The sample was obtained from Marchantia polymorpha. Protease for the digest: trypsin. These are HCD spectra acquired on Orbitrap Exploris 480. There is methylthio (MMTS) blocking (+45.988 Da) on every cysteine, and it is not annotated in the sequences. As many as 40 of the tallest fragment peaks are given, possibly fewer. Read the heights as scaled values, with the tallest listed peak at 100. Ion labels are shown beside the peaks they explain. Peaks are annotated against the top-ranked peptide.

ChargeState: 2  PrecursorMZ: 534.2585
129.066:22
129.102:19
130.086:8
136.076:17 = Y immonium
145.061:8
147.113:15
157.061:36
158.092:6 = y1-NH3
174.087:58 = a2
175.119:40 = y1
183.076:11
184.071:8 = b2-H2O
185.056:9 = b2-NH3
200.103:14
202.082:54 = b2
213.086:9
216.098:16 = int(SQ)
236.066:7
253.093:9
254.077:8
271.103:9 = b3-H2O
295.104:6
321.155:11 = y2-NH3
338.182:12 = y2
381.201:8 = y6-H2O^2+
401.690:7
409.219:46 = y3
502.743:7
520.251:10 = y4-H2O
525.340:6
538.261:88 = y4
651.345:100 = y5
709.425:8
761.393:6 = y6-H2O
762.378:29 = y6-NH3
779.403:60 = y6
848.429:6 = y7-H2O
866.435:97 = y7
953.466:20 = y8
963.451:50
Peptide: NSSQLEAYR
Est. probability: 0.99
Modifications: none; Molecular formula: C44H70N14O17; Theoretical neutral mass: 1066.5043 Da; Error: -1.8 ppm; Intensity explained: 74%; Measured neutral mass: 1066.502 Da